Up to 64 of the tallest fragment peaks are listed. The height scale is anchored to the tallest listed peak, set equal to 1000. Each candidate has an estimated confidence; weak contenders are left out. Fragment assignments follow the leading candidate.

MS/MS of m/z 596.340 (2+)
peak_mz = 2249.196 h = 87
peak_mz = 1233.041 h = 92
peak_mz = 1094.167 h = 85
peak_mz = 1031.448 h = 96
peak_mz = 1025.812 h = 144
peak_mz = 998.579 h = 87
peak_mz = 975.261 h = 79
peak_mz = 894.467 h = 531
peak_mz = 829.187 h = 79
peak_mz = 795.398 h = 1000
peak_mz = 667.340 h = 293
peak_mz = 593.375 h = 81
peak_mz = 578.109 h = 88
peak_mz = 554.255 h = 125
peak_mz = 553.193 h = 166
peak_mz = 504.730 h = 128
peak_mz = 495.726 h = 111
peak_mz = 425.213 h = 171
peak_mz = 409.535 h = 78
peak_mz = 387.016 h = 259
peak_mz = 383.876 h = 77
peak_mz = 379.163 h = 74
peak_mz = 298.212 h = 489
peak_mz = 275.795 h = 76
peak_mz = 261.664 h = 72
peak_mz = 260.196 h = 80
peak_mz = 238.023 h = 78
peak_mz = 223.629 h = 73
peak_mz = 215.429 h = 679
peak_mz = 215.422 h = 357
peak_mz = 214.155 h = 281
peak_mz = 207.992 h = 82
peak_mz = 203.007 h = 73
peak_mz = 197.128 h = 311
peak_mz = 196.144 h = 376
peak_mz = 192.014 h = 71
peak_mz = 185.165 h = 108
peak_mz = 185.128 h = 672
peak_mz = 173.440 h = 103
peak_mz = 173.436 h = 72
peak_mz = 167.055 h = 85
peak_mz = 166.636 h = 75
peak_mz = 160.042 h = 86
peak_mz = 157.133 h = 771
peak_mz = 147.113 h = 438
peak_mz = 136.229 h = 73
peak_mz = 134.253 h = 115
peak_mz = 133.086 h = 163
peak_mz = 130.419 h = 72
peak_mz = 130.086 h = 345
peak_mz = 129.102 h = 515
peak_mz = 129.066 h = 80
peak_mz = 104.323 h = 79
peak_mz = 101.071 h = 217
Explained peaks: y3 +SYR 425.213; y4 +E 554.255; y5 +L 667.340; y6 +Q 795.398; y7 +V 894.467; b2 +AL 185.128; b3 +L 298.212; a2 157.133; Imm-Q 101.071
Best candidate: ALLVQLESYR
How sure: almost certain
Other possibilities: n/a
Mods: none
Elemental formula: C54H90N14O16
Calculated monoisotopic mass: 1190.6659 Da
Explained intensity: 38%
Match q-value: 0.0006
From protein: GDP-L-fucose synthase (fcl, P72585)
Location: 145-154
Measured neutral mass: 1190.665 Da
Residues whose order the peaks leave open: A1-L2, S8-R10

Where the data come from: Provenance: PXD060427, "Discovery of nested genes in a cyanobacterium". Sample origin: Synechocystis sp. PCC 6803. The sample: strain: PCC 6803 wild type; material: cells; genotype: wild type carrying rhamnose-inducible FLAG-tagged protein plasmid; medium: CD medium, high-density cultivation; time: 24 h after rhamnose induction; extract: anti-FLAG co-immunoprecipitation eluate. Proteolysis was carried out with trypsin. MS used: Q Exactive HF. Multiply charged fragments may be listed at their singly charged m/z, since the data were charge-deconvoluted.